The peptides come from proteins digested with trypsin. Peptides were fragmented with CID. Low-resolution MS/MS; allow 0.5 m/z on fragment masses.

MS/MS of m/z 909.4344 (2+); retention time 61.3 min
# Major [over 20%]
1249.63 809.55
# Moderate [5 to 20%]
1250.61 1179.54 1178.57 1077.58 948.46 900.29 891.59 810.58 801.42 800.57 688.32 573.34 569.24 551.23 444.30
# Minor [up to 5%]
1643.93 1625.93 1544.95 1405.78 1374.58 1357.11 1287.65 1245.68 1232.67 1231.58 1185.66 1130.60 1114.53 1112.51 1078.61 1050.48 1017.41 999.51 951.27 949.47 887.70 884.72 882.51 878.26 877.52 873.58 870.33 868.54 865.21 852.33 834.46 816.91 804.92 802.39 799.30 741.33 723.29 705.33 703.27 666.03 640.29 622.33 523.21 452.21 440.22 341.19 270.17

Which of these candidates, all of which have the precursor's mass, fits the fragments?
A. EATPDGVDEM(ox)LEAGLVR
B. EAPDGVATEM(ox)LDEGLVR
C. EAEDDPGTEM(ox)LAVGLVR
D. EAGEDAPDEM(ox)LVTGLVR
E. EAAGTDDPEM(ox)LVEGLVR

B
b and y ions matched in the spectrum: 5 for A, 21 for B, 5 for C, 7 for D and 7 for E.

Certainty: firm
Fragment matches: y4 (444.30) | y5 (573.34) | y6 (688.32) | y7 (801.42) | y8 (948.46) | y9 (1077.58) | y10 (1178.57) | y11 (1249.63) | y13 (1405.78) | y13++ (703.27) | y15++ (809.55) | b6 (569.24) | b7 (640.29) | b8 (741.33) | b9 (870.33) | b10 (1017.41) | b11 (1130.60) | b12 (1245.68) | b13 (1374.58) | b16 (1643.93) | y11-H2O (1231.58) | y15-H2O++ (800.57) | b5-H2O (452.21) | b6-H2O (551.23) | b7-H2O (622.33) | b8-H2O (723.29) | b9-H2O (852.33) | b10-H2O (999.51) | b11-H2O (1112.51) | a3 (270.17) | y7 isotope (802.39) | y8 isotope (949.47) | y9 isotope (1078.61) | y10 isotope (1179.54) | y11 isotope (1250.61)